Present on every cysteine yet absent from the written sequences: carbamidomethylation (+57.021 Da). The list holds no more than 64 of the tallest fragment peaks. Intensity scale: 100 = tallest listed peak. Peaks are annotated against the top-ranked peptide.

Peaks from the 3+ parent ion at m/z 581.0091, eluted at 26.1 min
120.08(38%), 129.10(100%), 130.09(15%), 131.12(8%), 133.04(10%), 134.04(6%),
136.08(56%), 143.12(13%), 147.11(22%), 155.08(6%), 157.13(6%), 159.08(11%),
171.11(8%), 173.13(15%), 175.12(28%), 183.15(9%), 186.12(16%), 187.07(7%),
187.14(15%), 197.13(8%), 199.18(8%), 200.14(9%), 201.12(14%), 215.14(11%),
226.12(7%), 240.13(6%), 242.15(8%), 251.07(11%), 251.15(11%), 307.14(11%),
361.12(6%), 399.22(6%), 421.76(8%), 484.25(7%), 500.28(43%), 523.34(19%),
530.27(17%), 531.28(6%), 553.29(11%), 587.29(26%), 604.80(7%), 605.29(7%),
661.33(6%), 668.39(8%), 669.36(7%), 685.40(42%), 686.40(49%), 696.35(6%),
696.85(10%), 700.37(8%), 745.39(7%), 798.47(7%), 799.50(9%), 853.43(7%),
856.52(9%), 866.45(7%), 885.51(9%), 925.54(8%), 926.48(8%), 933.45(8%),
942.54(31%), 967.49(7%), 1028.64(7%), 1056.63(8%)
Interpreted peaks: imm(Y) (136.08), y1 (175.12), y4 (500.28), b5 (523.34), b6-H2O (668.39), b6-NH3 (669.36), y6 (685.40), b6 (686.40), b7 (799.50), b8 (856.52), y8 (885.51), b9-H2O (925.54), y9 (942.54), b10 (1056.63)
What it could be:
#1 RPAVVYIGSIGKPVER - fairly high
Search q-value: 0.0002; Observed mass: 1740.005 Da; Stretches of unproven order: R1-V5, S9-I10, G11-K12, P13-E15

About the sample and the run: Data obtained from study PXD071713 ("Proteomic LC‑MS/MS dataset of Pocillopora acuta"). The analysed material came from Pocillopora acuta. Recorded for this sample: material: whole larvae (pool of 10); time: planula larva. Protease for the digest: trypsin. Fragmentation: HCD; instrument: Q Exactive HF.